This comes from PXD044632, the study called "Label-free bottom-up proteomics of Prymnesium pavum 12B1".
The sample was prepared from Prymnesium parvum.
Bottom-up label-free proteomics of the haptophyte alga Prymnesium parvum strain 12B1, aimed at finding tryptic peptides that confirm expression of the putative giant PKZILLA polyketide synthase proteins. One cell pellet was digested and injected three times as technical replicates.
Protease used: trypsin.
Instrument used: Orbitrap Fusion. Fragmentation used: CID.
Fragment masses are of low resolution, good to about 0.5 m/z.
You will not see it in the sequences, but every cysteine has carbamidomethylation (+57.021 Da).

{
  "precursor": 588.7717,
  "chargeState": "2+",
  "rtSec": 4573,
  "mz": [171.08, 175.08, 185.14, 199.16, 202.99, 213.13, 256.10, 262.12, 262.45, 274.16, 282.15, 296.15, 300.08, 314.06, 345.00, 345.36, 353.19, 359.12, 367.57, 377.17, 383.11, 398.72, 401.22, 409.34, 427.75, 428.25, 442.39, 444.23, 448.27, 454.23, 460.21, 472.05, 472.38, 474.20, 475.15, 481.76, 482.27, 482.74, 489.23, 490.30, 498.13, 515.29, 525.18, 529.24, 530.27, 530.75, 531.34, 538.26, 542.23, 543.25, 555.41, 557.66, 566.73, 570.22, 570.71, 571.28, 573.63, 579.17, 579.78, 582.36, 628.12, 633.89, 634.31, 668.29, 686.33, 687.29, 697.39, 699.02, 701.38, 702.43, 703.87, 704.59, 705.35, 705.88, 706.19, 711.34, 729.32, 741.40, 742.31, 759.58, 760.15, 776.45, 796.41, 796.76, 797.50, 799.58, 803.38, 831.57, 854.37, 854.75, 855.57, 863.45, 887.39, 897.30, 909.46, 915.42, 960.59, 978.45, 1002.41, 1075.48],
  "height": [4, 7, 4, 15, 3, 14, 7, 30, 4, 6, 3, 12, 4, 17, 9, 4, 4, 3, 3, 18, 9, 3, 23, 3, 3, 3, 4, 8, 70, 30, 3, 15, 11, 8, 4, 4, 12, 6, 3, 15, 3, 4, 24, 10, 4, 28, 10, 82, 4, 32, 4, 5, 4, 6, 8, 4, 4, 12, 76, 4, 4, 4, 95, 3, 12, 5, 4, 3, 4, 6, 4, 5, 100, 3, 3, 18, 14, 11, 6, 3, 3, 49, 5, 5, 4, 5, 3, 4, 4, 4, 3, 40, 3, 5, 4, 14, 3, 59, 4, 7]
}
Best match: TPDSAAWWSR, very high, 99%
Elemental formula: C53H73N15O16 | Error: -6.1 ppm | Share of listed intensity explained: 68% | Bond coverage: 9 of 9 | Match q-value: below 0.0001 | Source protein: Glucosylceramidase (AB1Y20_005708, A0AB34J2U4) | Location: 339-348 | Taxon: Prymnesium parvum | Measured neutral mass: 1175.529 Da | Stretches of unproven order: none
Labelled peaks: [(175.08, "y1"), (262.12, "y2"), (448.27, "y3"), (634.31, "y4"), (705.35, "y5"), (776.45, "y6"), (863.45, "y7"), (978.45, "y8"), (1075.48, "y9"), (538.26, "y9++"), (199.16, "b2"), (314.06, "b3"), (401.22, "b4"), (543.25, "b6"), (729.32, "b7"), (915.42, "b8"), (1002.41, "b9"), (529.24, "y9-H2O++"), (296.15, "b3-H2O"), (383.11, "b4-H2O"), (454.23, "b5-H2O"), (525.18, "b6-H2O"), (711.34, "b7-H2O"), (897.30, "b8-H2O"), (171.08, "a2"), (444.23, "a5"), (515.29, "a6"), (701.38, "a7"), (887.39, "a8"), (579.78, "prec-H2O++")]